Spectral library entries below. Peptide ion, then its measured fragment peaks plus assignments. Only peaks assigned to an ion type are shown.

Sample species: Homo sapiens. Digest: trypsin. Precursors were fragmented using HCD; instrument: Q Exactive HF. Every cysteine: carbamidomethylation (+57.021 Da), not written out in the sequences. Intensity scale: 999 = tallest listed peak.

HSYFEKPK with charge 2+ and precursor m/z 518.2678
84.0813 208 K-NH3 immonium
101.1074 49 K immonium
102.0554 29 E immonium
110.0717 999 H immonium
120.0810 40 F immonium
129.1025 485 y1-H2O
130.0862 33 y1-NH3
136.0752 63 Y immonium
147.1131 196 y1
197.1030 42 a2
225.0979 334 b2
226.1553 142 y2-H2O
240.1349 156 internal EK-H2O
244.1659 397 y2
251.1040 46 internal SY
258.1444 118 internal EK
372.2601 52 y3
388.1670 38 b3
398.1709 59 internal SYF
440.1783 38 internal YFE
509.2603 241 p-H2O++
527.2130 49 internal SYFE
535.2289 50 b4
648.3701 60 y5
664.2679 102 b5
774.3484 41 b6-H2O
792.3530 65 b6
811.4265 110 y6
898.4779 155 y7
P(correct): 99%